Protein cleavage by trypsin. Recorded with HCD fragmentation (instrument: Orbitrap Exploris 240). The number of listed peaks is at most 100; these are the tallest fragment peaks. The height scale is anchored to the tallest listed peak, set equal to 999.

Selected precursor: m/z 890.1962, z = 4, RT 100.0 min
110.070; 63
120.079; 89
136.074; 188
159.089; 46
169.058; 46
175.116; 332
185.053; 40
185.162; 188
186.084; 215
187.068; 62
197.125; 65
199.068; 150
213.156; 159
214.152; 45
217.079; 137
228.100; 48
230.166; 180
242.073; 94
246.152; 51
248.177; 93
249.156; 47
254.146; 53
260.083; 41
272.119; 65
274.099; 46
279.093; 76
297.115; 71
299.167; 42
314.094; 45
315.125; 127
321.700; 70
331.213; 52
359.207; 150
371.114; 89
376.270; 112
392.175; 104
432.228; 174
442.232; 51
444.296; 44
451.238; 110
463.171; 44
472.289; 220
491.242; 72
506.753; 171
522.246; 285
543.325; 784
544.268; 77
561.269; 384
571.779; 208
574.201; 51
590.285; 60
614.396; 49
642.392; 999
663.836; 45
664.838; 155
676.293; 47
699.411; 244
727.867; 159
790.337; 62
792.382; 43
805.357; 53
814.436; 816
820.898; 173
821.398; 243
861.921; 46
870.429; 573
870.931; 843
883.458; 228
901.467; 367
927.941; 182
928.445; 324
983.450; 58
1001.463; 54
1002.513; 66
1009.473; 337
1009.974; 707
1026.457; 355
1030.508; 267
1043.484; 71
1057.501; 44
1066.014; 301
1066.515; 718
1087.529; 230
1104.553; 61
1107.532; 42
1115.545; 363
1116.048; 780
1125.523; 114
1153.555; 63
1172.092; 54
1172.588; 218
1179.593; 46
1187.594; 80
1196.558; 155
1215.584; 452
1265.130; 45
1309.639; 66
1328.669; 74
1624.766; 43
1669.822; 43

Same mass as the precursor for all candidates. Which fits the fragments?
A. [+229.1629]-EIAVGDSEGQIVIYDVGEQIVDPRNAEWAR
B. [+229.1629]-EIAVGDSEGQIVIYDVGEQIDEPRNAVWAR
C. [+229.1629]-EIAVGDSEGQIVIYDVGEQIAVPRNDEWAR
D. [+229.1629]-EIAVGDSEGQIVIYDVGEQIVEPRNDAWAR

Answer: C, [+229.1629]-EIAVGDSEGQIVIYDVGEQIAVPRNDEWAR.

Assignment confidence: 99%
Peak assignments: 175.116: y1 | 246.152: y2 | 432.228: y3 | 561.269: y4 | 676.293: y5 | 790.337: y6 | 1043.484: y8 | 522.246: y8++ | 571.779: y9++ | 663.836: y11++ | 727.867: y12++ | 792.382: y13++ | 820.898: y14++ | 870.429: y15++ | 927.941: y16++ | 1009.473: y17++ | 1066.014: y18++ | 1115.545: y19++ | 1172.092: y20++ | 359.207: b1 | 472.289: b2 | 543.325: b3 | 642.392: b4 | 699.411: b5 | 814.436: b6 | 901.467: b7 | 1030.508: b8 | 1087.529: b9 | 1215.584: b10 | 1328.669: b11 | 1026.457: y8-NH3 | 1125.523: y9-NH3 | 1196.558: y10-NH3 | 1309.639: y11-NH3 | 861.921: y15-NH3++ | 1057.501: y18-NH3++ | 883.458: b7-H2O | 331.213: a1 | 444.296: a2 | 614.396: a4 | 1002.513: a8 | 1187.594: a10 | 169.058: int EG-H2O | 185.162: int IV-CO | 186.084: int GQ | 187.068: int EG | 197.125: int VP | 199.068: int SE-H2O | 213.156: int IV | 217.079: int SE | 242.073: int GDS-H2O | 260.083: int GDS | 272.119: int VGD | 274.099: int SEG | 279.093: int YD | 297.115: int EGQ-H2O | 299.167: int GQI | 315.125: int EGQ | 392.175: int IYD | 491.242: int VIYD | 136.074: Y immonium | 159.089: W immonium | 230.166: intact tag | 821.398: y14++ 13C | 870.931: y15++ 13C | 928.445: y16++ 13C | 1009.974: y17++ 13C | 1066.515: y18++ 13C | 1116.048: y19++ 13C